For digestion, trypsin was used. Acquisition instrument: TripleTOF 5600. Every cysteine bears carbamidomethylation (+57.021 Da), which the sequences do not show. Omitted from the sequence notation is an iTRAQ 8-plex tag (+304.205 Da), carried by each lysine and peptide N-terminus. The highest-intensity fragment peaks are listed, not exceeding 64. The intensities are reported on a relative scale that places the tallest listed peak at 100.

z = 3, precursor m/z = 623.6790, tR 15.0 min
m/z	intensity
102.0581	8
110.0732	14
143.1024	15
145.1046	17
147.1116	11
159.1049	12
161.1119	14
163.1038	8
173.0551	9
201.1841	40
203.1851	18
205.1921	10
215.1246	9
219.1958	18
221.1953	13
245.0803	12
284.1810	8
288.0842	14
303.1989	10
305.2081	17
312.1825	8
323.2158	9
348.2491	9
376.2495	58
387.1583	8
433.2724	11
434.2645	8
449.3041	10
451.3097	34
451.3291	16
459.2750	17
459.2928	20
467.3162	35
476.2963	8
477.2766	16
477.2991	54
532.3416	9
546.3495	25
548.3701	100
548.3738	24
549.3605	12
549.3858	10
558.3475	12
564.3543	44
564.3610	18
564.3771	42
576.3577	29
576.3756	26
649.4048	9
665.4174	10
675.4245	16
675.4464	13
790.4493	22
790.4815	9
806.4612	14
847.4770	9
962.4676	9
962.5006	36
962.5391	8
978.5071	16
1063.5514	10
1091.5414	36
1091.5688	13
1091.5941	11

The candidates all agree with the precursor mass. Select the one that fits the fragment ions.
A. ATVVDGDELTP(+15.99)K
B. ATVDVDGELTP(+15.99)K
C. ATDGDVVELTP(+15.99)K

Option: A; peptide: ATVVDGDELTP(+15.99)K.

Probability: 0.85
Peak labels: {"305.2081": "cleaved tag", "348.2491": "a(1)", "376.2495": "b(1)", "449.3041": "a(2)", "451.3097": "y(1)", "459.2928": "b(2)-H2O", "477.2991": "b(2)", "546.3495": "y(2)-H2O", "548.3701": "a(3)", "558.3475": "b(3)-H2O", "564.3610": "y(2)", "576.3577": "b(3)", "665.4174": "y(3)", "675.4245": "b(4)", "790.4493": "b(5)", "847.4770": "b(6)", "962.5006": "b(7)", "1063.5514": "a(8)", "1091.5414": "b(8)"}